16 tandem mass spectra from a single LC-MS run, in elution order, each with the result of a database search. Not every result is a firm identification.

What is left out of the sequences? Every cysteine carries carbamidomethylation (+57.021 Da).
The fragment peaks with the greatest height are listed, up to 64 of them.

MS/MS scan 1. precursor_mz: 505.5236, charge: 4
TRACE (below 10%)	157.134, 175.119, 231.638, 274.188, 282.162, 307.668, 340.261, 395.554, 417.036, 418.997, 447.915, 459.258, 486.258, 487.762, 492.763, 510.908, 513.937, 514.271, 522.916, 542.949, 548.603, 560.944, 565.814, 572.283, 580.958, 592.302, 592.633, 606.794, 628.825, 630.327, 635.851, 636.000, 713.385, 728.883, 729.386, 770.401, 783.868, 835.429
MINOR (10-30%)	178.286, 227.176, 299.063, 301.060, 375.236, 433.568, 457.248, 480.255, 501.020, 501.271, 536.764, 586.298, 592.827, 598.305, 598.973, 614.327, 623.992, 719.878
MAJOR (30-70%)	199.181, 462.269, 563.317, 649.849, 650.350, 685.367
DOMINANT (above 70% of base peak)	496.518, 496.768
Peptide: ILILHADHE[+14.0157]QNASTSTVR
Conf.: 0.60
Could also be: ILILHAD[+14.0157]HEQNASTSTVR (prob. 0.25); something else (prob. 0.15)
Positional isomers that this scan does not fully resolve.
Peaks accounted for for the leading candidate: {"175.119": "y1", "199.181": "a2", "227.176": "b2", "231.638": "y4++", "274.188": "y2", "282.162": "y5++", "340.261": "b3", "375.236": "y3", "395.554": "b10+++", "433.568": "b11+++", "457.248": "b12+++", "462.269": "y4", "486.258": "b13+++", "501.020": "p-H2O++++", "501.271": "p-NH3++++", "522.916": "y14+++", "563.317": "y5", "592.827": "b10++", "598.305": "y16+++", "636.000": "y17+++", "649.849": "b11++", "650.350": "y6", "685.367": "b12++", "719.878": "b13-H2O++", "728.883": "b13++", "729.386": "b13++ isotope", "770.401": "b14-H2O++", "783.868": "y14++", "835.429": "y8"}

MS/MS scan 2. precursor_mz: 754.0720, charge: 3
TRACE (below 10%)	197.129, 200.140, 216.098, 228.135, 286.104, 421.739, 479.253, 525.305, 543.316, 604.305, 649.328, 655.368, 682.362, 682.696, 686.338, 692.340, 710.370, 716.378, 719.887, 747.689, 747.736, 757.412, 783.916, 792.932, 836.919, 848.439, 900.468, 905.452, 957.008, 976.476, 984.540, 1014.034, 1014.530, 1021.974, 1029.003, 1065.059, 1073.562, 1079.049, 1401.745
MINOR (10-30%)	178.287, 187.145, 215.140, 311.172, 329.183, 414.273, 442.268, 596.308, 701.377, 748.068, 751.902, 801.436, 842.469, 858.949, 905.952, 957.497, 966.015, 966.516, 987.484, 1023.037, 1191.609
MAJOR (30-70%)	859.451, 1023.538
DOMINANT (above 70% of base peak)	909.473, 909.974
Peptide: ITNITDVTPIPHN[+0.9840]GCRPPKK selected as M+1
Conf.: 0.65
Could also be: something else (prob. 0.35)
Peaks accounted for: {"187.145": "a2", "197.129": "b2-H2O", "200.140": "int NI-CO", "215.140": "b2", "216.098": "int TN", "228.135": "int NI", "311.172": "b3-H2O", "329.183": "b3", "414.273": "a4", "421.739": "y7++", "442.268": "b4", "479.253": "y8++", "525.305": "b5-H2O", "543.316": "b5", "596.308": "y10++", "682.362": "y18+++", "682.696": "y18+++ isotope", "701.377": "y12++", "747.736": "p-H2O+++", "748.068": "p-NH3+++", "751.902": "y13++", "757.412": "b7", "801.436": "y14++", "842.469": "y7", "858.949": "y15++", "859.451": "y15++ isotope", "900.468": "y16-H2O++", "909.473": "y16++", "909.974": "y16++ isotope", "957.008": "y17-H2O++", "957.497": "y8", "966.015": "y17++", "966.516": "y17++ isotope", "1014.034": "y18-H2O++", "1014.530": "y18-NH3++", "1023.037": "y18++", "1023.538": "y18++ isotope", "1073.562": "y19++", "1191.609": "y10", "1401.745": "y12"}

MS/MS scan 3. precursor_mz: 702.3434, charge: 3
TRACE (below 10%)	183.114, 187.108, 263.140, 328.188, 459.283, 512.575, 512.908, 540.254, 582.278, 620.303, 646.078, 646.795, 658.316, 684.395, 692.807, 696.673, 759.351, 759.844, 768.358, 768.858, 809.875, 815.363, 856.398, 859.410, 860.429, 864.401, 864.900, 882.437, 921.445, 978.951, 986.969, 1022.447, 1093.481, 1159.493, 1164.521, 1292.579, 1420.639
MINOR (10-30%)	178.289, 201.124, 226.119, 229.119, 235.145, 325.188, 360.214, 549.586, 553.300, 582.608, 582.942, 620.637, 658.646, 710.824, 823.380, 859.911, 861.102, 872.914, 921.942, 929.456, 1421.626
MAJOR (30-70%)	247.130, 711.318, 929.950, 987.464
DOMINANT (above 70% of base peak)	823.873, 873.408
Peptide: VYAGNEHNHAAQQ[+0.9840]PQVLDI
Conf.: 0.98
Modifications: deamidation on Q13 | Elemental formula: C91H137N27O31 | Cleavages seen: 11 of 18
Peaks accounted for: {"226.119": "int PQ", "229.119": "y2-H2O", "235.145": "a2", "247.130": "y2", "263.140": "b2", "325.188": "int PQV", "328.188": "int VLD", "360.214": "y3", "459.283": "y4", "553.300": "int PQVLD", "646.795": "b12++", "684.395": "y6", "696.673": "p-NH3+++", "711.318": "b13++", "759.844": "b14++", "815.363": "b15-NH3++", "823.873": "b15++", "864.401": "b16-H2O++", "864.900": "b16-NH3++", "873.408": "b16++", "921.942": "y17++", "929.950": "b17++", "978.951": "b18-NH3++", "987.464": "b18++", "1022.447": "b9", "1093.481": "b10", "1164.521": "b11", "1292.579": "b12", "1421.626": "b13"}

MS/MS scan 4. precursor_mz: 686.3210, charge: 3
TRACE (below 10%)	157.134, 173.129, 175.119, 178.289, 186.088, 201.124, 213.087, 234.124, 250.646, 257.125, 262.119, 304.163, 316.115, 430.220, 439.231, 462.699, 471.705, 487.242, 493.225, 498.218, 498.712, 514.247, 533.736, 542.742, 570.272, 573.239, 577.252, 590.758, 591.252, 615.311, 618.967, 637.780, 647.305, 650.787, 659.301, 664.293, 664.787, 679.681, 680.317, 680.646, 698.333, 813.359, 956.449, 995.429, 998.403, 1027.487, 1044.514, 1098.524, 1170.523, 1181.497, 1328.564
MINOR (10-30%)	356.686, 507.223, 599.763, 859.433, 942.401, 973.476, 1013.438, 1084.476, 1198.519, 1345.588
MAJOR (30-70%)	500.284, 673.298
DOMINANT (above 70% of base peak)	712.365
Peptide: unassigned

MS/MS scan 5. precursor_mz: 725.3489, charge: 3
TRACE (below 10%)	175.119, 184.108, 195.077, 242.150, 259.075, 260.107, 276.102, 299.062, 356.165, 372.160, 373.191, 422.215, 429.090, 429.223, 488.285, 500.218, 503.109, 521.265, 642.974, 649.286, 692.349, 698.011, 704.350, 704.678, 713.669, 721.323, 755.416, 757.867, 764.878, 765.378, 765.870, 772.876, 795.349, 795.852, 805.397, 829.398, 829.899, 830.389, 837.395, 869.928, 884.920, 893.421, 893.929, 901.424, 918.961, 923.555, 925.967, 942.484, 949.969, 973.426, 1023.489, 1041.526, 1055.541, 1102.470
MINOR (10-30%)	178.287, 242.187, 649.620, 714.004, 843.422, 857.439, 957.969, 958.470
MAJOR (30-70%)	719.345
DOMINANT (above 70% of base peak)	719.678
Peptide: QMLQE[+14.0157]M[+15.9949]GREPTPEELAER
Conf.: 0.30
Could also be: QM[+15.9949]LQE[+14.0157]MGREPTPEELAER (prob. 0.30); QMLQEM[+15.9949]GREPTPE[+14.0157]ELAER (prob. 0.10); QMLQEM[+15.9949]GREPTPEE[+14.0157]LAER (prob. 0.10); something else (prob. 0.20)
Positional isomers that this scan does not fully resolve.
Peaks accounted for for the leading candidate: {"175.119": "y1", "242.150": "int LQ", "260.107": "b2", "356.165": "b3-NH3", "373.191": "b3", "422.215": "y7++", "488.285": "y4", "521.265": "y9++", "692.349": "y12++", "719.345": "p-H2O+++", "719.678": "p-NH3+++", "765.870": "y13++", "805.397": "y14-CH4SO++", "837.395": "y14++", "843.422": "y7", "901.424": "y15++", "925.967": "y16-CH4SO++", "957.969": "y16++", "958.470": "y16++ isotope", "1023.489": "y17++", "1041.526": "y9"}

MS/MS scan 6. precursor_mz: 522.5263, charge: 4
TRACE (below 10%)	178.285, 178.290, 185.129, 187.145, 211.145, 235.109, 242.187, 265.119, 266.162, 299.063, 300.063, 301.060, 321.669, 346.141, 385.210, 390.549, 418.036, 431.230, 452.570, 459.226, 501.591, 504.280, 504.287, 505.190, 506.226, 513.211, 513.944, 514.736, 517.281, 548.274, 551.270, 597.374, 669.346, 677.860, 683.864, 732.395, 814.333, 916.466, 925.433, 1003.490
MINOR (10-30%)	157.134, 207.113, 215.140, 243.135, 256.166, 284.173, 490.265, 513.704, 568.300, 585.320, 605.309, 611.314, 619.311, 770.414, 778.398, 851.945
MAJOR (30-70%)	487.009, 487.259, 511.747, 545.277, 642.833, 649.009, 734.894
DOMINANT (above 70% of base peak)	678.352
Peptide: AAIEYAIAN[+0.9840]DRDSVTLVHK
Conf.: 0.99
Modifications: deamidation on N9 | Elemental formula: C91H147N25O31 | Cleavages seen: 10 of 18
Peaks accounted for: {"157.134": "int AI-CO", "185.129": "int AI", "187.145": "int TL-CO", "207.113": "int YA-CO", "215.140": "int TL", "235.109": "int YA", "243.135": "int IE", "256.166": "b3", "266.162": "y2-H2O", "284.173": "y2", "385.210": "b4", "390.549": "y10+++", "452.570": "y12+++", "487.009": "y17++++", "487.259": "y17++++ isotope", "490.265": "y13+++", "513.944": "y14+++", "548.274": "b5", "568.300": "y15+++", "585.320": "y10++", "597.374": "y5", "611.314": "y16+++", "619.311": "b6", "642.833": "y11++", "649.009": "y17+++", "669.346": "y12-H2O++", "678.352": "y12++", "732.395": "b7", "734.894": "y13++", "770.414": "y14++", "851.945": "y15++", "916.466": "y16++"}

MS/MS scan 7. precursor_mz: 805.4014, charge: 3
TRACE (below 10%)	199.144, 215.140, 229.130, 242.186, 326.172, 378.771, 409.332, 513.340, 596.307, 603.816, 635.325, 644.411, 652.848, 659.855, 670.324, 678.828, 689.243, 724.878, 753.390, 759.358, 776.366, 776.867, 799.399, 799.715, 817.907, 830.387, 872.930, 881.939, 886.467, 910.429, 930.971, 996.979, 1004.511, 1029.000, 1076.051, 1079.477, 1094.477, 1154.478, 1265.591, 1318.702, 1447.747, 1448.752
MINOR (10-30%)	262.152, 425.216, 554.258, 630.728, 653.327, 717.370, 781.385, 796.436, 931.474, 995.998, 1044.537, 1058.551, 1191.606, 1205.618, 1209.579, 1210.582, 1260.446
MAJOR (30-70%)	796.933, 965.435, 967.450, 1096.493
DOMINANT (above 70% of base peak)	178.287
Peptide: unassigned

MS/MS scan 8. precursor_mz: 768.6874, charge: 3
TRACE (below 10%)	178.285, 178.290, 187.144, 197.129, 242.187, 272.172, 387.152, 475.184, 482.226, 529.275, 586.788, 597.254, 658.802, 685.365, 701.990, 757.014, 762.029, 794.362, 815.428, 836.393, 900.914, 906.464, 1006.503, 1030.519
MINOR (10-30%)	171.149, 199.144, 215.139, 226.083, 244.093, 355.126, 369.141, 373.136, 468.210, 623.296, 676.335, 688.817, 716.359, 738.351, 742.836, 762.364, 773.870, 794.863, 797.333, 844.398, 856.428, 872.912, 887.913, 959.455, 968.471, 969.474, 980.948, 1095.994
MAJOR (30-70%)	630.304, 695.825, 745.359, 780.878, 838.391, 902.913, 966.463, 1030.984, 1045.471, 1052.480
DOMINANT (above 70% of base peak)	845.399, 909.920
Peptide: ENELEEAVMSDRDTGAAAE[+14.0157]PR
Conf.: 0.80
Could also be: something else (prob. 0.20)
Peaks accounted for: {"226.083": "b2-H2O", "244.093": "b2", "272.172": "y2", "355.126": "b3-H2O", "373.136": "b3", "468.210": "b4-H2O", "529.275": "y10++", "586.788": "y11++", "597.254": "b5-H2O", "630.304": "y12++", "685.365": "y7", "695.825": "y13++", "745.359": "y14++", "780.878": "y15++", "797.333": "b7-H2O", "836.393": "y16-H2O++", "845.399": "y16++", "900.914": "y17-H2O++", "909.920": "y17++", "966.463": "y18++", "1030.984": "y19++"}

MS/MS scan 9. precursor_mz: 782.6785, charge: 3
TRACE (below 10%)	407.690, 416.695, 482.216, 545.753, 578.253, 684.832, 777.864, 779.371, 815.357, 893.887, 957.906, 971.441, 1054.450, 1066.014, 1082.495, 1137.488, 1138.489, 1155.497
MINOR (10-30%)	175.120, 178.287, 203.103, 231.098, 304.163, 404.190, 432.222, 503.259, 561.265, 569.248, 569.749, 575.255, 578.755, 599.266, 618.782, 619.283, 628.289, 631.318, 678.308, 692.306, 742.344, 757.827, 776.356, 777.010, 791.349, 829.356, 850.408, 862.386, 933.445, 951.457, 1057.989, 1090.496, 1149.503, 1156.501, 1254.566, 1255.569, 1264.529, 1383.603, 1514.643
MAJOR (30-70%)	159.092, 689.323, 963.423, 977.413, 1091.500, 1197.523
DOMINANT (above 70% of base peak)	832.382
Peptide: IGEVHDGAATMDWME[+14.0157]QEQER
Conf.: 0.90
Modifications: methylation on E15 | Elemental formula: C97H148N28O36S2 | Cleavages seen: 12 of 19
Peaks accounted for: {"159.092": "imm. W", "175.120": "y1", "304.163": "y2", "407.690": "y6-H2O++", "416.695": "y6++", "432.222": "y3", "482.216": "y7++", "561.265": "y4", "575.255": "y8++", "599.266": "b12++", "689.323": "y5", "692.306": "b13++", "757.827": "b14++", "779.371": "b8", "815.357": "y6-NH3", "829.356": "b15++", "832.382": "y6", "850.408": "b9", "933.445": "b10-H2O", "951.457": "b10", "957.906": "b17++", "963.423": "y7", "1082.495": "b11", "1149.503": "y8", "1197.523": "b12", "1264.529": "y9", "1383.603": "b13", "1514.643": "b14"}

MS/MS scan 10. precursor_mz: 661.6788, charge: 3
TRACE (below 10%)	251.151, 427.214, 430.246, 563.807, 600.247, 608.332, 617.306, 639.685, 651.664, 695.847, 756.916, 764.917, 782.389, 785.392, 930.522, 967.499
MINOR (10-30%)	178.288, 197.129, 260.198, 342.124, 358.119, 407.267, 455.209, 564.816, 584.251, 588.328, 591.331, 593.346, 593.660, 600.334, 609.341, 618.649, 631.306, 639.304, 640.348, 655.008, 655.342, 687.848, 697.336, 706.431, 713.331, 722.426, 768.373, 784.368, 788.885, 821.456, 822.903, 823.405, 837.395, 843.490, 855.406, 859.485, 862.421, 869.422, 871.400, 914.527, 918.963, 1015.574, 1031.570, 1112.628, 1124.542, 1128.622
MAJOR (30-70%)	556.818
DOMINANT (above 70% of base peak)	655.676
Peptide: M[+15.9949]GHIELASPTAHIW[+15.9949]FLK
Conf.: 0.50
Could also be: M[+15.9949]GHIELASPTAH[+15.9949]IWFLK (prob. 0.20); something else (prob. 0.30)
Positional isomers that this scan does not fully resolve.
Peaks accounted for for the leading candidate: {"251.151": "int HI", "260.198": "y2", "342.124": "b3", "407.267": "y3", "427.214": "a4", "430.246": "y6++", "455.209": "b4", "564.816": "y9++", "584.251": "b5", "591.331": "y4-H2O", "593.660": "y15+++", "608.332": "y10++", "609.341": "y4", "631.306": "b12++", "640.348": "p-CH4SO+++", "655.676": "p-H2O+++", "687.848": "b13++", "697.336": "b6", "722.426": "y5", "764.917": "y13++", "768.373": "b7", "788.885": "b14++", "821.456": "y14++", "837.395": "b8-H2O", "855.406": "b8", "859.485": "y6", "862.421": "b15++", "918.963": "b16++", "930.522": "y7", "1031.570": "y8", "1124.542": "b11", "1128.622": "y9"}

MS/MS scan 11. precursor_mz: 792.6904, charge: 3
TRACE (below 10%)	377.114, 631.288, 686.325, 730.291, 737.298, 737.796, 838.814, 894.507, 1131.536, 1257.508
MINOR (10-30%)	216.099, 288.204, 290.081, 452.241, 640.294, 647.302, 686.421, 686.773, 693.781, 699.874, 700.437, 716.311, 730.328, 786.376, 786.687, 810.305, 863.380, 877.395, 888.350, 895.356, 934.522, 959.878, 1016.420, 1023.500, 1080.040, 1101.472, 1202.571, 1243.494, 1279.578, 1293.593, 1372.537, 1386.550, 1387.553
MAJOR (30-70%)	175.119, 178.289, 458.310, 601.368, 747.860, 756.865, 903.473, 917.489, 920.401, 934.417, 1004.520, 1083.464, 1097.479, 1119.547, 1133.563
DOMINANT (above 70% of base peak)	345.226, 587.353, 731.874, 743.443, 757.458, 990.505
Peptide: KVEDEDFGYCE[+14.0157]SCGVEIGIR
Conf.: 0.30
Could also be: KVEDEDFGYCESCGVE[+14.0157]IGIR (prob. 0.25); KVE[+14.0157]DEDFGYCESCGVEIGIR (prob. 0.10); KVEDE[+14.0157]DFGYCESCGVEIGIR (prob. 0.10); something else (prob. 0.25)
Positional isomers that this scan does not fully resolve.
Peaks accounted for for the leading candidate: {"175.119": "y1", "288.204": "y2", "345.226": "y3", "452.241": "y8++", "458.310": "y4", "587.353": "y5", "647.302": "y11++", "686.421": "y6", "693.781": "b11++", "716.311": "b6", "737.298": "b12++", "737.796": "b12++ isotope", "743.443": "y7", "786.687": "p-H2O+++", "863.380": "b7", "895.356": "b15++", "903.473": "y8", "920.401": "b8", "959.878": "b16++", "990.505": "y9", "1016.420": "b17++", "1083.464": "b9", "1101.472": "b19++", "1133.563": "y10", "1243.494": "b10", "1293.593": "y11", "1386.550": "b11", "1387.553": "b11 isotope"}

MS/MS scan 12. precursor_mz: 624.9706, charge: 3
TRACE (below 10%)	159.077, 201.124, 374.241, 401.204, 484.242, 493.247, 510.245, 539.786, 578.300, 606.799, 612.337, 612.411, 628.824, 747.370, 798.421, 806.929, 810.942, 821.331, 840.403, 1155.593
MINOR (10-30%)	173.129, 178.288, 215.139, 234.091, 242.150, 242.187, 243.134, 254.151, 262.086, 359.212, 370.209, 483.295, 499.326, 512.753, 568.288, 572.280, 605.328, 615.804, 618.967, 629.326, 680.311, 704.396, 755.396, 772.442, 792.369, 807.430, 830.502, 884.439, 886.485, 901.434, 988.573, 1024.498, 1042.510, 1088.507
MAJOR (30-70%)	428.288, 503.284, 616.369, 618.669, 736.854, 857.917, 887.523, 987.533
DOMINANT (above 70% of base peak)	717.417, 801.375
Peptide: ASIEIEIDHDVMTEE[+14.0157]K
Conf.: 0.15
Could also be: ASIEIEIDHDVMTE[+14.0157]EK (prob. 0.10); ASIEIE[+14.0157]IDHDVMTEEK (prob. 0.05); something else (prob. 0.70)
Positional isomers that this scan does not fully resolve.
Peaks accounted for for the leading candidate: {"159.077": "b2", "254.151": "b3-H2O", "401.204": "b4", "572.280": "y14+++", "618.967": "p-H2O+++", "680.311": "y11++", "736.854": "y12++", "792.369": "b14++", "801.375": "y13++", "857.917": "y14++", "901.434": "y15++"}

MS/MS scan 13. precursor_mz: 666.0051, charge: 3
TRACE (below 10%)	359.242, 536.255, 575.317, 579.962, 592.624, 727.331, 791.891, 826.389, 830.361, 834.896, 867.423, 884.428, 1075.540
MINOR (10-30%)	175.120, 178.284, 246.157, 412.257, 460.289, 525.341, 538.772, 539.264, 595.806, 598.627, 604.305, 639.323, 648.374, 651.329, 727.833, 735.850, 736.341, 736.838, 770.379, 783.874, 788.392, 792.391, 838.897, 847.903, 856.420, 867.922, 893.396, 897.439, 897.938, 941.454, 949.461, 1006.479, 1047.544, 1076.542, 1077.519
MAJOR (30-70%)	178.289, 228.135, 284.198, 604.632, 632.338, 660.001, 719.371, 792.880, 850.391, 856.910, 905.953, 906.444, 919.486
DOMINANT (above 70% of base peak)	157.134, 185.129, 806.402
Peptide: AIVQLEDGVQISSGDTLAR and an aluminium ion in place of three protons (+23.958 Da), position not fixed by the fragments
Conf.: 0.90
Peaks accounted for: {"157.134": "a2", "175.120": "y1", "185.129": "b2", "228.135": "int VQ", "246.157": "y2", "284.198": "b3", "359.242": "y3", "412.257": "b4", "460.289": "y4", "525.341": "b5", "575.317": "y5", "604.632": "y17+++", "632.338": "y6", "660.001": "p-H2O+++", "719.371": "y7", "727.331": "y14-H2O++", "727.833": "y14-H2O++ isotope", "736.341": "y14++", "736.838": "y14++ isotope", "783.874": "y15-H2O++", "788.392": "y8-H2O", "792.880": "y15++", "806.402": "y8", "847.903": "y16-H2O++", "850.391": "b8", "856.910": "y16++", "897.439": "y17-H2O++", "897.938": "y17-H2O++ isotope", "906.444": "y17++", "919.486": "y9", "949.461": "b9", "1047.544": "y10", "1077.519": "b10"}

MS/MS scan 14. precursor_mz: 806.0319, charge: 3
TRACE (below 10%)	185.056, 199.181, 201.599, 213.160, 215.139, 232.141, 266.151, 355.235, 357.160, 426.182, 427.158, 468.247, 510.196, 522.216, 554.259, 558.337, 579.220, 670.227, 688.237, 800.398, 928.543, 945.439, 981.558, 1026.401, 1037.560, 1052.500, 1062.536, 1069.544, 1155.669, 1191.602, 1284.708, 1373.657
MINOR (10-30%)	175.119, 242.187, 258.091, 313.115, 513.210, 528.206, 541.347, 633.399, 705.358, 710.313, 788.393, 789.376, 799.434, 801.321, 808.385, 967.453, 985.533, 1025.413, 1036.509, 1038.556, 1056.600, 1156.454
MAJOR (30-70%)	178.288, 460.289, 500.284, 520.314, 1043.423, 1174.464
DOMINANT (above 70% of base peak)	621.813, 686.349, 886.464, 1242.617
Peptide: SN[-17.0265]QNTCINQMPCVSLGEPVER
Conf.: 0.60
Could also be: SNQ[-17.0265]NTCINQMPCVSLGEPVER (prob. 0.10); something else (prob. 0.30)
Positional isomers that this scan does not fully resolve.
Peaks accounted for for the leading candidate: {"175.119": "y1", "185.056": "b2", "258.091": "int PC", "313.115": "b3", "357.160": "int QMP", "427.158": "b4", "500.284": "y4", "510.196": "b5-H2O", "528.206": "b5", "621.813": "y11++", "670.227": "b6-H2O", "686.349": "y6", "688.237": "b6", "799.434": "y7", "801.321": "b7", "808.385": "y14++", "886.464": "y8", "985.533": "y9", "1025.413": "b9-H2O", "1026.401": "b9-NH3", "1043.423": "b9", "1156.454": "b10-H2O", "1174.464": "b10", "1242.617": "y11", "1373.657": "y12"}

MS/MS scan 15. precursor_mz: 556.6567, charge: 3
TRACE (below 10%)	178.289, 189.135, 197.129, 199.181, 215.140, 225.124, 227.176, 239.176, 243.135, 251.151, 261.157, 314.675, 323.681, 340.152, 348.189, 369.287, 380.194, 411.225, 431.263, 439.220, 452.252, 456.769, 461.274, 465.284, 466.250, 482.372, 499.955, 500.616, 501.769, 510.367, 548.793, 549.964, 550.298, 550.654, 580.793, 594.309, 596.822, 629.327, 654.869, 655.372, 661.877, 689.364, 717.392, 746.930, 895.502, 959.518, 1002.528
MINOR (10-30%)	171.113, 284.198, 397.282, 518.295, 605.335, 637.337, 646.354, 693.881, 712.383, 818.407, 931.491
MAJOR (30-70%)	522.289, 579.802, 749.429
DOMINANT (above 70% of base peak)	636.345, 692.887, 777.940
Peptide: IGLLLDMPLRDIE[+14.0157]R
Conf.: 0.65
Could also be: IGLLLDMPLRDIER[+14.0157] (prob. 0.20); something else (prob. 0.15)
Positional isomers that this scan does not fully resolve.
Peaks accounted for for the leading candidate: {"171.113": "b2", "199.181": "int LL-CO", "227.176": "int LL", "284.198": "b3", "369.287": "a4", "397.282": "b4", "431.263": "y3", "456.769": "y7++", "482.372": "a5", "499.955": "y12+++", "510.367": "b5", "522.289": "y8++", "550.654": "p-H2O+++", "579.802": "y9++", "636.345": "y10++", "692.887": "y11++", "749.429": "y12++", "777.940": "y13++", "895.502": "y7-NH3"}

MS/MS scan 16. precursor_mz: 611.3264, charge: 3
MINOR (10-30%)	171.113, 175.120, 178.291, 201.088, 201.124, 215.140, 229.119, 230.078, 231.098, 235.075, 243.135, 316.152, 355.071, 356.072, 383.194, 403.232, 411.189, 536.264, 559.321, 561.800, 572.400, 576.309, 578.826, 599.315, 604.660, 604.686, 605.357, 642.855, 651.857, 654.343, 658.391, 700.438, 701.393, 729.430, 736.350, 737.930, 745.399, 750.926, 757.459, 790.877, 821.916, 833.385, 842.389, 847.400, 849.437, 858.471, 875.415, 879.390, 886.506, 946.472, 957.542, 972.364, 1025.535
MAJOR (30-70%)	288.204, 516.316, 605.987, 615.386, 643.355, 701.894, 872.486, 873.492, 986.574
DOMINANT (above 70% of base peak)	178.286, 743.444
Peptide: ERAEISM[+15.9949]LE[+14.0157]GAVLDIR
Conf.: 0.70
Could also be: E[+14.0157]RAEISM[+15.9949]LEGAVLDIR (prob. 0.05); ERAE[+14.0157]ISM[+15.9949]LEGAVLDIR (prob. 0.05); something else (prob. 0.20)
Positional isomers that this scan does not fully resolve.
Peaks accounted for for the leading candidate: {"175.120": "y1", "288.204": "y2", "403.232": "y3", "516.316": "y4", "536.264": "b9-H2O++", "599.315": "b5", "615.386": "y5", "743.444": "y7", "833.385": "b7", "886.506": "y8", "946.472": "b8", "1025.535": "b9-CH4SO"}

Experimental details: Taxon: Escherichia coli. Whole-cell cross-linking of E. coli, RpoB pull-down, digestion, peptide size-exclusion chromatography fractionation; LC-MS/MS on Orbitrap Fusion Lumos. Digestion was done with trypsin. How were the spectra acquired? On Orbitrap Fusion Lumos, using HCD.